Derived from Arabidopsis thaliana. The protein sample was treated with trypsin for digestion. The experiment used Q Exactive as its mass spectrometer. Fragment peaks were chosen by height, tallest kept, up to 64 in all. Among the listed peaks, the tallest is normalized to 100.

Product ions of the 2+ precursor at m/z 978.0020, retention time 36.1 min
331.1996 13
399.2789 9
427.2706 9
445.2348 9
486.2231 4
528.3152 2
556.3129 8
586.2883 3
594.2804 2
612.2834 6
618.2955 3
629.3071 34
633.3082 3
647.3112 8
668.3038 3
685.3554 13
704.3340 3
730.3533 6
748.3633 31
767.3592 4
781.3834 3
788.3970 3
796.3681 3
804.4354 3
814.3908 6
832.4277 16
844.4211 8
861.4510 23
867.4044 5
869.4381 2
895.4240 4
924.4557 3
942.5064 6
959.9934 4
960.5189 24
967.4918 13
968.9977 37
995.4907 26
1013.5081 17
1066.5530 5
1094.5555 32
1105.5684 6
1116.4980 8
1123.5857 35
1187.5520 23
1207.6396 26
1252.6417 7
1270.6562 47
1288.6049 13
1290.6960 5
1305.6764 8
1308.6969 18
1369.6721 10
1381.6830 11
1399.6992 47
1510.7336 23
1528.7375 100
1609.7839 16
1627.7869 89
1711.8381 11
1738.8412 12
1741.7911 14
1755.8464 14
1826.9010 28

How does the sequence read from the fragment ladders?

The precursor sits at m/z 978.0020 with charge 2+, so the neutral mass is 1953.989 Da.

y ions, from the C-terminus, starting at water plus a proton (19.018):
y? 331.1996: +312.1818 = a gap of unknown composition
y? 445.2348: +114.0352 = N
y? 647.3112: +202.0764 = a gap, perhaps A + M, or D + S, or T + T
y? 748.3633: +101.0521 = T
y? 861.4510: +113.0877 = L/I
y? 960.5189: +99.0679 = V
y? 1123.5857: +163.0668 = Y
y? 1270.6562: +147.0705 = F
y? 1399.6992: +129.0430 = E
y? 1528.7375: +129.0383 = E
y? 1627.7869: +99.0494 = V
y? 1755.8464: +128.0595 = Q
y? 1826.9010: +71.0546 = A
Last y ion to MH+: 128.10 = K

b fragments, read from the N-terminus, starting with one proton (1.007):
b? 427.2706: +426.2633 = a gap of unknown composition
b? 556.3129: +129.0423 = E
b? 685.3554: +129.0425 = E
b? 832.4277: +147.0723 = F
b? 995.4907: +163.0630 = Y
b? 1094.5555: +99.0648 = V
b? 1207.6396: +113.0841 = L/I
b? 1308.6969: +101.0573 = T
b? 1711.8381: +403.1412 = a gap of unknown composition
From the final b ion to the full peptide (MH+, water subtracted): 225.15 = a gap, perhaps K + P

Between the cleavages of b 1711.8381 and y 331.1996, by the precursor mass: 87.03 = S

Result: KAQVEEFYVLT<202.0764>NS<225.15>, incomplete where a mass is shown. Leu and Ile weigh the same, so both are written L.

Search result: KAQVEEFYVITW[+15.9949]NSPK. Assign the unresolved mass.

- W[+15.9949]: calculated 202.074, observed 202.0764
- PK: calculated 225.148, observed 225.15
Peptide mass: 1953.984 Da (calculated).

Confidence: probable, 90%
Fragment matches: y3+ at 331.1996 | b4+ at 427.2706 | y4+ at 445.2348 | QVEE internal at 486.2231 | a5+ at 528.3152 | b5+ at 556.3129 | y5-H2O+ at 629.3071 | y5+ at 647.3112 | b6+ at 685.3554 | y6-H2O+ at 730.3533 | y6+ at 748.3633 | y13++ at 814.3908 | b7+ at 832.4277 | y7-NH3+ at 844.4211 | y7+ at 861.4510 | y14-H2O++ at 869.4381 | y8-H2O+ at 942.5064 | y8+ at 960.5189 | a8+ at 967.4918 | prec-H2O++ at 968.9977 | b8+ at 995.4907 | b9+ at 1094.5555 | y9-H2O+ at 1105.5684 | y9+ at 1123.5857 | b10+ at 1207.6396 | y10-H2O+ at 1252.6417 | y10+ at 1270.6562 | b11-H2O+ at 1290.6960 | b11+ at 1308.6969 | y11-H2O+ at 1381.6830 | y11+ at 1399.6992 | y12+ at 1528.7375 | y13-H2O+ at 1609.7839 | y13+ at 1627.7869 | b14+ at 1711.8381 | y14-NH3+ at 1738.8412 | y14+ at 1755.8464 | y15+ at 1826.9010